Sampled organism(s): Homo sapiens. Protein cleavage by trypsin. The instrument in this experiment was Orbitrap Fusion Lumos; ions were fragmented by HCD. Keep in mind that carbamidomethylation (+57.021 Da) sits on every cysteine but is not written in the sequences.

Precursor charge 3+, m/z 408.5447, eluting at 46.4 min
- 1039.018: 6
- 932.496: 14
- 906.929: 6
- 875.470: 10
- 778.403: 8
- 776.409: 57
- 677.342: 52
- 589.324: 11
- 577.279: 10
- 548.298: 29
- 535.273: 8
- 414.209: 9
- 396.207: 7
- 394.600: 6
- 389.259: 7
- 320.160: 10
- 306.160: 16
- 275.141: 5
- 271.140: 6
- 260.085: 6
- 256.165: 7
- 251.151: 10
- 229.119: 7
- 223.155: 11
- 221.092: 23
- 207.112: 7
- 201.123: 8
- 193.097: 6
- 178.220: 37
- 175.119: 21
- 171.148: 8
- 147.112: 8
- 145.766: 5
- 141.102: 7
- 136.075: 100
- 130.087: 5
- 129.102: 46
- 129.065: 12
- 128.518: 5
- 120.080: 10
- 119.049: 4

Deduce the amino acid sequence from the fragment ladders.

The neutral mass of the precursor (m/z 408.5447, 3+) is 1222.612 Da.

Stepping through the y ions from the C-terminus, beginning from water plus a proton (19.018):
y1 175.119: +156.101 = R
y2 306.160: +131.041 = M
y 548.298: +242.138 = possibly E + L/I, or K + N
y 677.342: +129.044 = E
y 776.409: +99.067 = V
y 875.470: +99.061 = V
y 932.496: +57.026 = G
From the last y ion to the intact peptide (MH+): 291.12 = possibly Q + Y

So far the sequence reads {291.12}GVVE{242.138}MR, with masses in place of the unread parts.

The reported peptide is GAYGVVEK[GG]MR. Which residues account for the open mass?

- GAY: calculated 291.122, observed 291.12
- K[GG]: calculated 242.138, observed 242.138
The whole peptide comes to 1222.613 Da, against 1222.612 measured.

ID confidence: 0.99
Fragment assignments:
175.12	y1
306.16	y2
548.30	y3
677.34	y4
776.41	y5
875.47	y6
932.50	y7
129.07	b2
193.10	int(YG-CO)
201.12	int(VE-CO)
221.09	int(YG)
229.12	int(VE)
256.17	int(GVV)
320.16	int(YGV)
136.08	Imm-Y